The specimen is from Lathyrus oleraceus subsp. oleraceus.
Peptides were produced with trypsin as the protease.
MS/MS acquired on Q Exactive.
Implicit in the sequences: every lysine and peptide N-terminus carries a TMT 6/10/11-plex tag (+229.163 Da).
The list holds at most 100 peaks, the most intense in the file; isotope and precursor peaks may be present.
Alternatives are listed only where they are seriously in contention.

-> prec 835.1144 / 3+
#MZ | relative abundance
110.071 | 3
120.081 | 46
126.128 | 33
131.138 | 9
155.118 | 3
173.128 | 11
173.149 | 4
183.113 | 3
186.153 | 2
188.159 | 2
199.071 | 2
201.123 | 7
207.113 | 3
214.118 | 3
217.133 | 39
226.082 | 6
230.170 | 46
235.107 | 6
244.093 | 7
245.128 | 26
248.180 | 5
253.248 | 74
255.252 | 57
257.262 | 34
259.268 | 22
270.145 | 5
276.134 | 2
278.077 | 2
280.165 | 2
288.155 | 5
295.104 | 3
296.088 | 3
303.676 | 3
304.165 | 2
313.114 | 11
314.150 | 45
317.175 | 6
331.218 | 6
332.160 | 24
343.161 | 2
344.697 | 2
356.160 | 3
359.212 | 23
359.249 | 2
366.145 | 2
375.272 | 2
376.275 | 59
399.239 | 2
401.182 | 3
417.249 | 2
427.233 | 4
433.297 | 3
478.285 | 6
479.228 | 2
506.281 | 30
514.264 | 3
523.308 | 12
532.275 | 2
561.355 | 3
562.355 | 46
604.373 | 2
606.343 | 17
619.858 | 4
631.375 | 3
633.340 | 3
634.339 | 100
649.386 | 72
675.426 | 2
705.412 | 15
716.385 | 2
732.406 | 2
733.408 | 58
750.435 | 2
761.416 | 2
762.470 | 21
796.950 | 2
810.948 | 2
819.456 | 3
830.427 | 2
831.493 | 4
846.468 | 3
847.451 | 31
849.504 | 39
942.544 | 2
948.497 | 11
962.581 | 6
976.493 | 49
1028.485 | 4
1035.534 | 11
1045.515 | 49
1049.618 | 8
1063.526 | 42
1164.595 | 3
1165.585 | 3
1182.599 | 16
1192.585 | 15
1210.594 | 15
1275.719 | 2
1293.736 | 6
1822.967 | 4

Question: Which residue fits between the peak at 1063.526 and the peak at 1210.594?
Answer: The residue matching the gap of 147.068 is phenylalanine (F), residue mass 147.068.

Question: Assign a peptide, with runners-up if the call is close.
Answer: EFQVNESFPFSISLSWK [0.99]

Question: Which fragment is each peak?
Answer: 634.339 = b3+, 649.386 = y3+, 376.275 = y1+, 733.408 = b4+, 976.493 = b6+, 1045.515 = b7-H2O+, 562.355 = y2+, 230.170 = whole tag, 120.081 = imm(F), 314.150 = int. SFP-H2O, 1063.526 = b7+, 217.133 = int. FP-CO, 849.504 = y5+, 126.128 = tag reporter, 847.451 = b5+, 506.281 = b2+, 245.128 = int. FP, 332.160 = int. SFP, 359.212 = b1+, 762.470 = y4+, 606.343 = a3+, 1182.599 = a8+, 1192.585 = b8-H2O+, 1210.594 = b8+, 705.412 = a4+, 948.497 = a6+, 173.128 = int. SI-CO, 1035.534 = a7+, 131.138 = tag reporter, 1049.618 = y7+, 201.123 = int. SI, 244.093 = int. NE, 962.581 = y6+, 226.082 = int. NE-H2O, 235.107 = int. SF, 478.285 = a2+, 331.218 = a1+, 1293.736 = y9+, 288.155 = int. SIS, 270.145 = int. SIS-H2O, 831.493 = y5-H2O+, 183.113 = int. SI-H2O, 631.375 = y3-H2O+, 214.118 = int. VN, 207.113 = int. SF-CO, 819.456 = a5+, 1275.719 = y9-H2O+, 532.275 = int. PFSIS, 359.249 = y1-NH3+, 830.427 = b5-NH3+, 343.161 = int. VNE, 716.385 = b4-NH3+, 276.134 = int. FQ, 479.228 = int. SFPF